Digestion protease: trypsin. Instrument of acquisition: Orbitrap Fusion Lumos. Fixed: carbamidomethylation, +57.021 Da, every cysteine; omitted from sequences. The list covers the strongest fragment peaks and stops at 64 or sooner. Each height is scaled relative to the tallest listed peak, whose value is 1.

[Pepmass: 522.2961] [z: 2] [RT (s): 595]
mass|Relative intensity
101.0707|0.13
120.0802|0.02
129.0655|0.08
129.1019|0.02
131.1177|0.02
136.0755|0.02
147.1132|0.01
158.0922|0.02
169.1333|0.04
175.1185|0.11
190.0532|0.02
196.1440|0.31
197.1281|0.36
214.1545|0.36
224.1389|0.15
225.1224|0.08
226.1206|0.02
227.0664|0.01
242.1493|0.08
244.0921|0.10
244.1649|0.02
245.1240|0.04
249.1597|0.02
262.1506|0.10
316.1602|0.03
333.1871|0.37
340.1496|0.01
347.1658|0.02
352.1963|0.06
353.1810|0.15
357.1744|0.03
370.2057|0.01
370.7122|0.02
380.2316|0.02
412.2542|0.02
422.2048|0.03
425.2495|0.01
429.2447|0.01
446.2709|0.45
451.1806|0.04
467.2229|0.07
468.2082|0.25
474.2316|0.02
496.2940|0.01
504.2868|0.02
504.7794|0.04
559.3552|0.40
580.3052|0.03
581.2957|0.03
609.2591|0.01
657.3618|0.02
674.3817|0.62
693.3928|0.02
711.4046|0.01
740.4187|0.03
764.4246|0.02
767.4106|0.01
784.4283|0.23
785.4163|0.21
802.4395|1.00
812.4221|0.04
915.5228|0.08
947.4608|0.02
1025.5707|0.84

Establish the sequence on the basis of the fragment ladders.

Since the precursor at m/z 522.2961 has charge 2+, its neutral mass is 1042.578 Da.

y series, reading in from the C-terminus, initial value water plus a proton (19.018):
y1 175.1185: +156.1007 = R
y2 262.1506: +87.0321 = S
y3 333.1871: +71.0365 = A
y4 446.2709: +113.0838 = L/I
y5 559.3552: +113.0843 = L/I
y6 674.3817: +115.0265 = D
y7 802.4395: +128.0578 = Q
y8 915.5228: +113.0833 = L/I
MH+ exceeds the last y ion by 128.06, corresponding to Q

In the b series, reading runs from the N-terminus and begins at a proton (1.007):
b2 242.1493: +241.1420 = a gap that may be L/I + Q (this step gives no order)
b3 370.2057: +128.0564 = Q
b 711.4046: +341.1989 = unidentified residues
What is left from the last b ion to MH+ less water: 314.17 = a gap that may be K + W (this step gives no order)

Matched peptide: QIQDLLASR. Calculated mass: 1042.577 Da. Note that the steps do not separate L from I.

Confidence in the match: confident
Identified fragments: 101.0707 a1+; 158.0922 y1-NH3+; 175.1185 y1+; 214.1545 a2+; 224.1389 b2-H2O+; 225.1224 b2-NH3+; 242.1493 b2+; 244.0921 internal QD; 245.1240 y2-NH3+; 262.1506 y2+; 316.1602 y3-NH3+; 333.1871 y3+; 352.1963 b3-H2O+; 353.1810 b3-NH3+; 357.1744 internal IQD; 370.2057 b3+; 429.2447 y4-NH3+; 446.2709 y4+; 467.2229 b4-H2O+; 468.2082 b4-NH3+; 559.3552 y5+; 580.3052 b5-H2O+; 581.2957 b5-NH3+; 674.3817 y6+; 693.3928 b6-H2O+; 711.4046 b6+; 764.4246 b7-H2O+; 784.4283 y7-H2O+; 785.4163 y7-NH3+; 802.4395 y7+; 915.5228 y8+